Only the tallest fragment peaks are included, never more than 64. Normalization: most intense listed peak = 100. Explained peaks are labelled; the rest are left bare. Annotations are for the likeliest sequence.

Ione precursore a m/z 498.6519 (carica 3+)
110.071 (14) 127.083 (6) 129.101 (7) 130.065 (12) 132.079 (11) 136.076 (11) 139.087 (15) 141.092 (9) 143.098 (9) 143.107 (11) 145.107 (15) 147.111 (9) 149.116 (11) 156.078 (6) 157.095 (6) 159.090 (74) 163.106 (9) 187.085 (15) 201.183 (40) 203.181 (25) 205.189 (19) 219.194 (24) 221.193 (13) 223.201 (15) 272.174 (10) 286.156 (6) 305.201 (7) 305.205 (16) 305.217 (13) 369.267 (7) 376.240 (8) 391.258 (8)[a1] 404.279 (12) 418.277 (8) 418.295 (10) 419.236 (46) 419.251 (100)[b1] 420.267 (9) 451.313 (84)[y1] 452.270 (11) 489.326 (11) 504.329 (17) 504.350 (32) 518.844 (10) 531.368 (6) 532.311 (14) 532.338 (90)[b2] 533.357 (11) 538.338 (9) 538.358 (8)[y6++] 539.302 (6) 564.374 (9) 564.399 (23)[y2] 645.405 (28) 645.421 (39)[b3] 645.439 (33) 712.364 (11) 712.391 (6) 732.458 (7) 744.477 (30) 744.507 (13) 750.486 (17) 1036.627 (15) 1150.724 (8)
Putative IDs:
* (+304.21)-NIIERLK(+304.21) (moderate)
* (+304.21)-NLLERLK(+304.21) (very low)
The sequence fits with Ile and with Leu.
Neutral mass: 1492.934 Da

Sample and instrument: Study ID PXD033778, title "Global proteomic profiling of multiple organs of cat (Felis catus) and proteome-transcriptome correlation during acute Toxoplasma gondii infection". This sample is of Felis catus origin. Conditions of this sample: time: 7 days post-infection. Proteins were proteolysed with trypsin. Spectra were acquired on TripleTOF 5600.